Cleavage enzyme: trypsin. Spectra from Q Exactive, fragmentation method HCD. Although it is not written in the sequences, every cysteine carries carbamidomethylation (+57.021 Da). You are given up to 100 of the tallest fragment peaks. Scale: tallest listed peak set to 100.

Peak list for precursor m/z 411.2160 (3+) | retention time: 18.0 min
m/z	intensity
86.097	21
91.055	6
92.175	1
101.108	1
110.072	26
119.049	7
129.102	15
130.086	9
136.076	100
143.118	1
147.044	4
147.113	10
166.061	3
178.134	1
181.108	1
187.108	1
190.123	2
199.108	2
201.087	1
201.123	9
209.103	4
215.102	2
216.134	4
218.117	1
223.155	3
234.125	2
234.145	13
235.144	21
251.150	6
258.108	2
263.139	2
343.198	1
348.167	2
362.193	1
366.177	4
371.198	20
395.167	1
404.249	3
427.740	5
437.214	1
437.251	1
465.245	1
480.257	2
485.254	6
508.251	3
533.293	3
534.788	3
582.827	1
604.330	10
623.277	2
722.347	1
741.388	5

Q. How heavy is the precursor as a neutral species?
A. Neutral mass: 1230.626 Da; formula: (m/z − 1.00728) × 3.

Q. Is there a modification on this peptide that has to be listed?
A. No, nothing to report.

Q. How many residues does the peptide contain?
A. The peptide has 11 residues.

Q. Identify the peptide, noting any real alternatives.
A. YVDIHAEGISK
Confidence: 0.99

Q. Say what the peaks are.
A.
147.11 → y(1)
234.15 → y(2)
404.25 → y(4)
533.29 → y(5)
604.33 → y(6)
741.39 → y(7)
371.20 → y(7) 2+
427.74 → y(8) 2+
485.25 → y(9) 2+
534.79 → y(10) 2+
263.14 → b(2)
129.10 → y(1)-H2O
130.09 → y(1)-NH3
216.13 → y(2)-H2O
362.19 → y(7)-H2O 2+
235.14 → a(2)
181.11 → internal HA-CO
187.11 → internal VD-CO
201.09 → internal AE
201.12 → internal IS
209.10 → internal HA
215.10 → internal VD
223.16 → internal IH-CO
251.15 → internal IH
258.11 → internal AEG
366.18 → internal DIH
395.17 → internal HAEG
437.21 → internal DIHA
465.25 → internal VDIH
86.10 → L/I immonium
101.11 → K immonium
110.07 → H immonium
136.08 → Y immonium

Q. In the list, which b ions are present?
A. b2.

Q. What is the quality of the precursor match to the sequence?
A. m/z calculated: 411.2154. Resulting error: +1.4 ppm.

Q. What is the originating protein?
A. Glutaredoxin 1 (grxA, B6EHQ4), residues 35 to 45.